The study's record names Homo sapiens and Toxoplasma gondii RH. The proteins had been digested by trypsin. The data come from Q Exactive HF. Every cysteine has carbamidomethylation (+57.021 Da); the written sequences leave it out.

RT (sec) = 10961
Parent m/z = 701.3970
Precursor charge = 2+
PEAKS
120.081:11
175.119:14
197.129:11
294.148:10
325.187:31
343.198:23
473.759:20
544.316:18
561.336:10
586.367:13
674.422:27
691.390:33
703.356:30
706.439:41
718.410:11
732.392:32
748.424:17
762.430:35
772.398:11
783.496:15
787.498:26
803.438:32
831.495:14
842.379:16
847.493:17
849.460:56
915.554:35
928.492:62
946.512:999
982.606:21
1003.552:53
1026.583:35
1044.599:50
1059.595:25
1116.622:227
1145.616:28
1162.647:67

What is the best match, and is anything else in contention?
TAIGLPSAFGLAGAR - very high, 99%

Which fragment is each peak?
ion	m/z
immonium F	120.081
y1	175.119
b4-H2O	325.187
b4	343.198
y10^2+	473.759
y6	544.316
y7	691.390
y8	762.430
y9	849.460
y10	946.512
y11	1059.595
y12	1116.622

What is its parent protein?
WD domain, G-beta repeat-containing protein (BN1205_076880, B9QBS0, Toxoplasma gondii), residues 296 to 310.

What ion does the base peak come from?
The m/z 946.512 peak is y10, meaning the last 10 residues (PSAFGLAGAR), charge 1+.

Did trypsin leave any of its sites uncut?
None.